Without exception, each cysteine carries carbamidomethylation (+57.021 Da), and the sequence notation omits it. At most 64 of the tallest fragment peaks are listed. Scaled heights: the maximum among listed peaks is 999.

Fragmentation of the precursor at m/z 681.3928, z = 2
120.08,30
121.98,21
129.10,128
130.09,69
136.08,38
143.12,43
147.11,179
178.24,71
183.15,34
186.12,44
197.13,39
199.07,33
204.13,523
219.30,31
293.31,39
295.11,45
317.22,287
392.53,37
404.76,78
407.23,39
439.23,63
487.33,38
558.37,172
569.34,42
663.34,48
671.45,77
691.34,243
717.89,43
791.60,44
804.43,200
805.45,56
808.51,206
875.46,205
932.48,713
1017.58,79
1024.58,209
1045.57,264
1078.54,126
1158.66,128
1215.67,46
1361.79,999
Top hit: [Gln->pyro-Glu]-QLLSEHLAGILGK (confidence 0.99)
Modifications: cyclisation to pyroglutamate on the N-terminus | Explained intensity: 86% | Backbone bonds with an ion: 10 of 12 | Protein match: Cullin-4A (LOC113502053, A0A7E5WGH3) | Location: 327-339 | Order taken from the database: Q1-L2, S4-E5
Peaks accounted for: 129.10: y1-H2O, 130.09: y1-NH3, 147.11: y1, 186.12: y2-H2O, 197.13: a2, 204.13: y2, 317.22: y3, 404.76: y8^2, 407.23: b4-H2O, 487.33: y5, 558.37: y6, 569.34: y11^2, 671.45: y7, 691.34: b6, 804.43: b7, 808.51: y8, 875.46: b8, 932.48: b9, 1017.58: a10, 1024.58: y10, 1045.57: b10, 1158.66: b11, 1215.67: b12, 1361.79: precursor

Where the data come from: Species in the dataset: Spodoptera frugiperda and Trichoplusia ni. Experimental condition: strain: High Five; material: cells; extract: tryptic peptides, high pH reversed-phase prefractionated; method: MaxQuant Andromeda peak list, HCD FTMS. The enzyme used for digestion was trypsin. The software merged each recognised isotope cluster into one peak at charge 1.